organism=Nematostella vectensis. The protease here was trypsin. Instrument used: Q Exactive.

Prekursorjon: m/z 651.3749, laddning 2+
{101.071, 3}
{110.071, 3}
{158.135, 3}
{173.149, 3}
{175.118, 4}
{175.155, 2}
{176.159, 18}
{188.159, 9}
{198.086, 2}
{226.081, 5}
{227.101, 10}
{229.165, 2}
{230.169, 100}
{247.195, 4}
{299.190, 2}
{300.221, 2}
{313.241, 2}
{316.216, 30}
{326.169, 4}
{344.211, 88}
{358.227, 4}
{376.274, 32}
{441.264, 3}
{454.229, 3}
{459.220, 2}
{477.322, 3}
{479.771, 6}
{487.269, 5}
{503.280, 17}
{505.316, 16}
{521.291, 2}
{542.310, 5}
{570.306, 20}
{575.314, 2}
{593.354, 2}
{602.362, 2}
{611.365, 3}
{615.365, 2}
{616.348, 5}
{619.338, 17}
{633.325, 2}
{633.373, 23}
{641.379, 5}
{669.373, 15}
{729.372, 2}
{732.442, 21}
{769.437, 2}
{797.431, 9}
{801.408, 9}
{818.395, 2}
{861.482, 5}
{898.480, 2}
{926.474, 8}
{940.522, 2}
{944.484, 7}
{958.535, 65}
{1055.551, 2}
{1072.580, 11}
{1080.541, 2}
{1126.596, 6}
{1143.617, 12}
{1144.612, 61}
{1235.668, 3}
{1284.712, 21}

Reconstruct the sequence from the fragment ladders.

The precursor at m/z 651.3749, charge 2+, has a neutral mass of 1300.735 Da.

Starting from water plus a proton (19.018), the y series reads from the C-terminus:
y1 376.274: +357.256 = K(+229.16)
y2 505.316: +129.042 = E
y3 633.373: +128.057 = Q
y4 732.442: +99.069 = V
y5 861.482: +129.040 = E
y6 958.535: +97.053 = P
The last y ion falls 343.21 short of MH+, which corresponds to N with the terminal +229.16

b series from the N-terminal end, starting value H+ (1.007):
b1 344.211: +343.204 = N with the terminal +229.16
b2 441.264: +97.053 = P
b3 570.306: +129.042 = E
b4 669.373: +99.067 = V
b5 797.431: +128.058 = Q
b6 926.474: +129.043 = E
Remaining mass between the last b ion and MH+ - H2O: 357.26 = K(+229.16)

This spectrum was matched to (+229.16)-NPEVQEK(+229.16), which has a computed mass of 1300.739 Da.

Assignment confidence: high, 99%
Peak identities: 376.274 [y1 +K(+229.16)], 505.316 [y2 +E], 633.373 [y3 +Q], 732.442 [y4 +V], 861.482 [y5 +E], 958.535 [y6 +P], 479.771 [y6++], 344.211 [b1 +(+229.16)-N], 441.264 [b2 +P], 570.306 [b3 +E], 669.373 [b4 +V], 797.431 [b5 +Q], 926.474 [b6 +E], 615.365 [y3-H2O], 616.348 [y3-NH3], 940.522 [y6-H2O], 316.216 [a1], 542.310 [a3], 641.379 [a4], 769.437 [a5], 898.480 [a6], 227.101 [int. PE], 326.169 [int. PEV], 454.229 [int. PEVQ], 101.071 [immonium Q], 230.169 [cleaved tag]